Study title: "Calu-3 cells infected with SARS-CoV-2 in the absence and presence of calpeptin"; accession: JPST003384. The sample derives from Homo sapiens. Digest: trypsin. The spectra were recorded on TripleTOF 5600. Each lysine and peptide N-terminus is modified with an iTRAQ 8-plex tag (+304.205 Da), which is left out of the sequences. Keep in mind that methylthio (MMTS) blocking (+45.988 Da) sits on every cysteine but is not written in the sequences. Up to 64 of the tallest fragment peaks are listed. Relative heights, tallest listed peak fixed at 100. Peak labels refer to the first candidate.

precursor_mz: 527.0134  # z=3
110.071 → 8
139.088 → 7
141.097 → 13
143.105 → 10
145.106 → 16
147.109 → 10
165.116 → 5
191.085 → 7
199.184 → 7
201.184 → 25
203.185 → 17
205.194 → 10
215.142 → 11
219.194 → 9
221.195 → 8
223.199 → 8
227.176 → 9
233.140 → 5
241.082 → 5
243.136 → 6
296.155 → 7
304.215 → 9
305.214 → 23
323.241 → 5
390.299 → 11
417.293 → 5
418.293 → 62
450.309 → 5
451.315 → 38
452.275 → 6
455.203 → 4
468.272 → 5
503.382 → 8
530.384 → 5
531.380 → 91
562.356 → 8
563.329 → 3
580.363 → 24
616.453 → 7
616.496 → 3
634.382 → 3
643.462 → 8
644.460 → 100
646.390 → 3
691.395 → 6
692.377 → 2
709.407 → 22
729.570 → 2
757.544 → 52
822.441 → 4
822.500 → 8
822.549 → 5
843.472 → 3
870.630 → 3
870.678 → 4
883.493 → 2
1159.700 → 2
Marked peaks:
227.176	internal-LL
243.136	internal-LE
305.214	cleaved tag
390.299	a1
418.293	b1
451.315	y1
503.382	a2
531.380	b2
562.356	y2-18
563.329	y2-17
580.363	y2
644.460	b3
691.395	y3-18
692.377	y3-17
709.407	y3
757.544	b4
822.500	y4
870.630	b5
Rank 1: ILLLLEEK - 99%
Calculated monoisotopic mass: 1578.0218 Da; Precursor error: -2.1 ppm; Intensity explained: 63%; Cleavages seen: 7 of 7